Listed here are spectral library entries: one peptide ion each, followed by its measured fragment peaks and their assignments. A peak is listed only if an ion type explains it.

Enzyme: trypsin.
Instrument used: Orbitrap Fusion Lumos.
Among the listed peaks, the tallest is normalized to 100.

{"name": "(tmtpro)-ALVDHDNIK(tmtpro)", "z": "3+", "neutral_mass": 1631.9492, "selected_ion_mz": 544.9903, "ions": [[110.071, 59, "imm. H"], [225.098, 5, "int. DH-CO"], [253.093, 11, "int. DH"], [305.216, 15, "tag ion"], [376.252, 15, "b1"], [420.748, 19, "b5++"], [451.320, 75, "y1"], [478.262, 48, "b6++"], [489.336, 43, "b2"], [535.282, 52, "b7++"], [564.404, 24, "y2"], [588.407, 21, "b3"], [661.419, 7, "y3-NH3"], [678.449, 32, "y3"], [703.432, 100, "b4"], [793.477, 23, "y4"], [930.544, 8, "y5"], [1045.571, 6, "y6"], [1144.615, 5, "y7"], [1145.611, 6, "y7 iso1"], [1146.614, 8, "y7 iso2"]]}
Match confidence: 99%

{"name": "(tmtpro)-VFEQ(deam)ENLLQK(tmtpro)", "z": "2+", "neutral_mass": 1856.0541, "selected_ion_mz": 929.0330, "ions": [[305.215, 34, "tag ion"], [376.288, 36, "a1"], [404.282, 100, "b1"], [451.320, 78, "y1"], [579.379, 55, "y2"], [692.461, 61, "y3"], [809.431, 26, "b4"], [920.027, 25, "precursor-H2O++"], [938.484, 29, "b5"], [1052.521, 53, "b6"], [1165.605, 76, "b7"]]}
Match confidence: 95%

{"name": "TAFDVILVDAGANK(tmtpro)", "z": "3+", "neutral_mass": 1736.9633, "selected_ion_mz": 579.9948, "ions": [[120.080, 17, "imm. F"], [145.097, 36, "a2"], [173.091, 28, "b2"], [213.159, 9, "int. VI"], [215.102, 21, "int. DV"], [227.174, 9, "int. IL"], [244.092, 21, "int. DAG"], [263.102, 12, "int. FD"], [283.184, 10, "y2++"], [305.214, 31, "tag ion"], [315.129, 11, "int. DAGA"], [320.159, 6, "b3"], [328.186, 32, "int. DVI"], [334.139, 9, "int. AFD"], [362.170, 19, "int. FDV"], [417.175, 10, "b4-H2O"], [433.206, 7, "int. AFDV"], [435.186, 25, "b4"], [441.271, 12, "int. DVIL"], [451.319, 82, "y1"], [475.253, 9, "int. FDVI"], [506.260, 14, "a5"], [516.244, 19, "b5-H2O"], [534.255, 31, "b5"], [548.340, 14, "y2-NH3"], [565.362, 100, "y2"], [619.369, 7, "y3-NH3"], [629.327, 13, "b6-H2O"], [636.399, 22, "y3"], [647.340, 25, "b6"], [676.393, 10, "y4-NH3"], [693.420, 37, "y4"], [742.407, 7, "b7-H2O"], [747.431, 6, "y5-NH3"], [764.458, 12, "y5"], [862.462, 4, "y6-NH3"], [879.482, 18, "y6"], [974.525, 3, "b9"], [978.551, 5, "y7"], [1091.640, 3, "y8"]]}
Match confidence: 99%